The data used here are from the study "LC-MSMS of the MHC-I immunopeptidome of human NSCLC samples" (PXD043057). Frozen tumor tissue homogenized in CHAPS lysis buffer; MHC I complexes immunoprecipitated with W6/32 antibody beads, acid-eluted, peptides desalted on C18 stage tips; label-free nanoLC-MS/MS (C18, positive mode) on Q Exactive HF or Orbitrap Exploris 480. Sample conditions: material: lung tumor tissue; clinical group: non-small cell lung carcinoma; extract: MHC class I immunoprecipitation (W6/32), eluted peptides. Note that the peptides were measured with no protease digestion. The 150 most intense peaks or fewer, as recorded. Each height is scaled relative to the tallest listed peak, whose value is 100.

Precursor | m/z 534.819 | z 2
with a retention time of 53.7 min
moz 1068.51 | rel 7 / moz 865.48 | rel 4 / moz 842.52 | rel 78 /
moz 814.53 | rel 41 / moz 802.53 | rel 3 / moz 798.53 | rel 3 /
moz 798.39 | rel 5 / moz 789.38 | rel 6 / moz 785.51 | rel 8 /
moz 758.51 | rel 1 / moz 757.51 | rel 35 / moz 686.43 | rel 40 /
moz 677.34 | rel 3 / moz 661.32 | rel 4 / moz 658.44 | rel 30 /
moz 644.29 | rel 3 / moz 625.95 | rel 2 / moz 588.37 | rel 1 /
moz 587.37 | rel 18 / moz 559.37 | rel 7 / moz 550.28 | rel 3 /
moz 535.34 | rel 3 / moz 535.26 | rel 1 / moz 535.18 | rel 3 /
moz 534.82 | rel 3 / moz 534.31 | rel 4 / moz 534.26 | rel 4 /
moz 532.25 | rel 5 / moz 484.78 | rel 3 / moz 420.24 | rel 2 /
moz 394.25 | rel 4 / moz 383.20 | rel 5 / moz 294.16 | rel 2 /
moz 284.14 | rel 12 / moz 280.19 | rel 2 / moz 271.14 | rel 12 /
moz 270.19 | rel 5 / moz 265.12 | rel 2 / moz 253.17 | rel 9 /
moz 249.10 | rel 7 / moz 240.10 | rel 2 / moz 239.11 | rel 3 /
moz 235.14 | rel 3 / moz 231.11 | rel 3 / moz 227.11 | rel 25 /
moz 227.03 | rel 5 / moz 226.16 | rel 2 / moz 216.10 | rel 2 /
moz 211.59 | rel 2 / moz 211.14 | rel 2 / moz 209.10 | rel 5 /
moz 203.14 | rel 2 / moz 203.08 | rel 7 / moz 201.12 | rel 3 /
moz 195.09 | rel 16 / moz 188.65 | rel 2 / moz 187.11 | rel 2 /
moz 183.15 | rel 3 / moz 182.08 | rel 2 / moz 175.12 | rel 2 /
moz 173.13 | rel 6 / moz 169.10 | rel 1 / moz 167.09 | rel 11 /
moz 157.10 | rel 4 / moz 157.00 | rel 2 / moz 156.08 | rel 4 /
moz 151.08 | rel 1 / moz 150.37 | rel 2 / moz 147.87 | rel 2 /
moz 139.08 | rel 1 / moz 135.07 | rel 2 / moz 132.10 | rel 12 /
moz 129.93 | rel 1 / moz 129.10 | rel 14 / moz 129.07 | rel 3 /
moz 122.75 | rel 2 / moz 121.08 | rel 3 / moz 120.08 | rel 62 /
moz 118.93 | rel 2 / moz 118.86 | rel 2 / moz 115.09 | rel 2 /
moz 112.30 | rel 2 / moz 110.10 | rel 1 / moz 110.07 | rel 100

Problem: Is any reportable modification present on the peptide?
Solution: The answer is no.

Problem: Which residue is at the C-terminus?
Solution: A, that is, alanine.

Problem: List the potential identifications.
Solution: {"LRIGFVVGHA": 0.98}

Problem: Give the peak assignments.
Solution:
227.11,y2
284.14,y3
383.20,y4
270.19,b2
587.37,b5
686.43,b6
785.51,b7
842.52,b8
209.10,y2-H2O
253.17,b2-NH3
559.37,a5
658.44,a6
757.51,a7
814.53,a8
534.82,parent++
129.10,internal VG-CO
157.10,internal VG
167.09,internal GH-CO
195.09,internal GH
294.16,internal VGH
110.07,imm H
120.08,imm F
121.08,imm F 13C
588.37,b5 13C
758.51,a7 13C